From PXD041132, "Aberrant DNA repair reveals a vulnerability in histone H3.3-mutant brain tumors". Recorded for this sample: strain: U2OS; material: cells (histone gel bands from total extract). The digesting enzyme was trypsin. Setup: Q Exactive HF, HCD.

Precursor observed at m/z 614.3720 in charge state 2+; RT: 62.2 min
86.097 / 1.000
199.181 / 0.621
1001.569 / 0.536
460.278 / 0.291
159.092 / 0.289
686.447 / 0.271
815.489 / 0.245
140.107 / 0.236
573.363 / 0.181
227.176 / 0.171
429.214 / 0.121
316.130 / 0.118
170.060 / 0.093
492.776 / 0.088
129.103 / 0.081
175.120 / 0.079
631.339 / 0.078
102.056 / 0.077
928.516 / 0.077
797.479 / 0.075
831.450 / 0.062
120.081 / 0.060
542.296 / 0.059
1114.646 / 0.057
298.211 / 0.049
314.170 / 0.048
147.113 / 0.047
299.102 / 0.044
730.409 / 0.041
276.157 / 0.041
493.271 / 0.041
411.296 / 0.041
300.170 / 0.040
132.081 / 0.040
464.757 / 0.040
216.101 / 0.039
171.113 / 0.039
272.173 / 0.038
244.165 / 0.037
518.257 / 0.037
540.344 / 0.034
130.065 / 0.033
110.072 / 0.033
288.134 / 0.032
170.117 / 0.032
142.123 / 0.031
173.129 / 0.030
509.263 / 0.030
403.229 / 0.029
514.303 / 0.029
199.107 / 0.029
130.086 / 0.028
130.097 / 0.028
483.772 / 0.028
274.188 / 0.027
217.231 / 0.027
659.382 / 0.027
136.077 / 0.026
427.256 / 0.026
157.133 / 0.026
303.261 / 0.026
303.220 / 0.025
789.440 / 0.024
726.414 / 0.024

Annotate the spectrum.
ion	m/z
y1	147.113
y2	276.157
y3	460.278
y4	573.363
y5	686.447
y6	815.489
y7	1001.569
y8	1114.646
b2	227.176
b4	542.296
y1-H2O	129.103
y1-NH3	130.086
y6-H2O	797.479
y7-NH3++	492.776
a2	199.181
a4	514.303
internal WE-CO	288.134
internal IK(+56.03)	298.211
internal IW	300.170
internal K(+56.03)E	314.170
internal WE	316.130
internal LIK(+56.03)	411.296
internal IK(+56.03)E	427.256
internal IWE	429.214
internal ELIK(+56.03)	540.344
immonium L/I	86.097
immonium E	102.056
immonium W	159.092

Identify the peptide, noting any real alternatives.
1) IIWELIK(+56.03)EK [strong]

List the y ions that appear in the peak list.
y1, y2, y3, y4, y5, y6, y7 and y8.